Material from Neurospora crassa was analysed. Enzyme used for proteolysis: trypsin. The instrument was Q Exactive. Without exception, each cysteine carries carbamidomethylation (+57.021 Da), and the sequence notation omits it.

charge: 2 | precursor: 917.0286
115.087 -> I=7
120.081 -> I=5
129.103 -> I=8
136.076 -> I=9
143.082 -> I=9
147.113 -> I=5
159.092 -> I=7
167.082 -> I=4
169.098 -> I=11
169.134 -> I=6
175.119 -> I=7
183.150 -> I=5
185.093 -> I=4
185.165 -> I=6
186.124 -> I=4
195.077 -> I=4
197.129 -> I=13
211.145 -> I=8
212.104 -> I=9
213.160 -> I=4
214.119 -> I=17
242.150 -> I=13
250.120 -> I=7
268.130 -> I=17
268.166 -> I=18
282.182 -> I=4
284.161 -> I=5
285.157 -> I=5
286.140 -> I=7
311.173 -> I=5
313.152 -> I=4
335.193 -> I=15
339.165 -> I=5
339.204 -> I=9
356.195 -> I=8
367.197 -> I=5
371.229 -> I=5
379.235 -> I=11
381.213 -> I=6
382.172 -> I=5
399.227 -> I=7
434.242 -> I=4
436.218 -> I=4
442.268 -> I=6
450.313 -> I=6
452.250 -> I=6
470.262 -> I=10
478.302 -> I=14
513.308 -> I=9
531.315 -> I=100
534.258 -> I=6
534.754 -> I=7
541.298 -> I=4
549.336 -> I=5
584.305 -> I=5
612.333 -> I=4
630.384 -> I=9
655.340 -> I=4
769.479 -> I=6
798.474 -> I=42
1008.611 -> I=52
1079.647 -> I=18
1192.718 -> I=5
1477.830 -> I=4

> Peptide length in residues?
Peptide length = 19 residues.

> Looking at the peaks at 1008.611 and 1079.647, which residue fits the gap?
The spacing of 71.036 matches alanine (A), whose residue mass is 71.037.

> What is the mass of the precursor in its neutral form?
First m/z − 1.00728, then × 2: 1832.043 Da.

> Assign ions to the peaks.
147.113 -> y1; 335.193 -> y3; 531.315 -> y5; 630.384 -> y6; 798.474 -> y8; 1008.611 -> y10; 1079.647 -> y11; 143.082 -> b2; 242.150 -> b3; 356.195 -> b4; 129.103 -> y1-H2O; 513.308 -> y5-H2O; 339.165 -> b4-NH3; 436.218 -> b5-NH3; 115.087 -> a2; 167.082 -> PS-H2O internal; 169.098 -> AP internal; 169.134 -> VP-CO internal; 183.150 -> PL-CO internal; 185.093 -> PS internal; 186.124 -> VN-CO internal; 197.129 -> VP internal; 211.145 -> PL internal; 212.104 -> NP internal; 214.119 -> VN internal; 268.130 -> PST-H2O internal; 268.166 -> PAV internal; 282.182 -> LAP internal; 284.161 -> PVS internal; 285.157 -> AVN internal; 286.140 -> PST internal; 311.173 -> VNP internal; 379.235 -> APLP internal; 399.227 -> PSTL internal; 470.262 -> PSTLA internal; 478.302 -> PLPAV internal

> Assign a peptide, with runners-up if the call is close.
AAVNPSTLAPLPAVPVSTK
Chance of being right: 0.99
Not ruled out: none

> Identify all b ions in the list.
b2, b3 and b4.